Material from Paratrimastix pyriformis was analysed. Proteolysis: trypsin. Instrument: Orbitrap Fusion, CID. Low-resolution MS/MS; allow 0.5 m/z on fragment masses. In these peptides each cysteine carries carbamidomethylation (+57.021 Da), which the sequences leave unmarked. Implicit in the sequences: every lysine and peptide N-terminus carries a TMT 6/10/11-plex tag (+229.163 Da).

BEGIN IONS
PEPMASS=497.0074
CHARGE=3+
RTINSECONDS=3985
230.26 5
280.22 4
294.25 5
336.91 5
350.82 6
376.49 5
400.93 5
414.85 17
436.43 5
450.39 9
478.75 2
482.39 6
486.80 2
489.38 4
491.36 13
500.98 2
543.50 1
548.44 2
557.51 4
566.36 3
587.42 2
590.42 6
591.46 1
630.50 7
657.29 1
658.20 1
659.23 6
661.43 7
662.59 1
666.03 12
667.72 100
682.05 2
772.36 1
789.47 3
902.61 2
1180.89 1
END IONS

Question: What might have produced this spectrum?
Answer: KIQATLK - confident

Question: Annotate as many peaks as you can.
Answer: 414.85: b_3^2, 491.36: precursor-18^3, 450.39: b_4^2, 661.43: y_4, 590.42: y_3, 350.82: b_2^2, 294.25: b_1^2, 557.51: b_6^2, 489.38: y_2, 789.47: y_5, 500.98: b_5^2, 902.61: y_6, 587.42: b_1, 662.59: y_4+i, 591.46: y_3+i